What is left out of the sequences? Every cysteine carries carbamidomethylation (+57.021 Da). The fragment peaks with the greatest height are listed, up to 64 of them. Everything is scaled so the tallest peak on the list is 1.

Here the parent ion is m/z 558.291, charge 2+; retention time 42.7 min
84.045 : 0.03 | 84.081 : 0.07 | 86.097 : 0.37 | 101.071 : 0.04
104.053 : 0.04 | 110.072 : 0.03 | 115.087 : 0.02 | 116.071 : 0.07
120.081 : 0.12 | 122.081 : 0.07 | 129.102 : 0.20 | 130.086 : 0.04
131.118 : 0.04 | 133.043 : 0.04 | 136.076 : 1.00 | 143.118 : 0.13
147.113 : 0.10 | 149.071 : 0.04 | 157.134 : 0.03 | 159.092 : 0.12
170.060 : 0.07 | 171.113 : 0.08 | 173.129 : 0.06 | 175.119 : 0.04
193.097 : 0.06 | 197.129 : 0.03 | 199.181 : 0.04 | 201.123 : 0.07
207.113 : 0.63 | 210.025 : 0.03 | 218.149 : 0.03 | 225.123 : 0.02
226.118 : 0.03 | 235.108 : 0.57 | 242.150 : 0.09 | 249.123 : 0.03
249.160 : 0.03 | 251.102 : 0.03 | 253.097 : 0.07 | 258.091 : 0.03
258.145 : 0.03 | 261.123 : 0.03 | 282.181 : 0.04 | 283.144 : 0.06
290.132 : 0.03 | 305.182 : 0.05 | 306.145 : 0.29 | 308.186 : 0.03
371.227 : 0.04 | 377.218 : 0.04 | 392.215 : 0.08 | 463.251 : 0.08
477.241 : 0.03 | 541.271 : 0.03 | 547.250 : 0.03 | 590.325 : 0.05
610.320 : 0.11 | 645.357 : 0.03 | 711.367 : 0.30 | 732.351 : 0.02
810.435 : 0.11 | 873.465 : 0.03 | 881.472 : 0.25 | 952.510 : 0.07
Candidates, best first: {"YAAVTFASSAK": "high, 99%"}
Elemental formula: C51H78N12O16
Bond coverage: 10 of 10
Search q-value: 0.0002
From protein: VWFA domain-containing protein (PLOB_00043972, A0ABN8PIT9)
Location: 132-142
Organism: Porites lobata
Precursor neutral mass: 1114.567 Da
Peaks accounted for:
- 84.081: imm(K-17)
- 120.081: imm(F)
- 129.102: y1-18
- 130.086: y1-17
- 136.076: imm(Y)
- 143.118: AV-28 internal
- 147.113: y1
- 171.113: AV internal
- 201.123: y2-17
- 207.113: a2
- 218.149: y2
- 235.108: b2
- 242.150: AAV internal
- 249.123: TF internal
- 305.182: y3
- 306.145: b3
- 392.215: y4
- 463.251: y5
- 610.320: y6
- 711.367: y7
- 810.435: y8
- 881.472: y9
- 952.510: y10

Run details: The sample derives from Porites lobata. Sample details: material: coral fragment; extract: host S9 post-mitochondrial protein fraction, tryptic digest. Peptides were produced with trypsin as the protease. MS instrument: Q Exactive | fragmentation: HCD.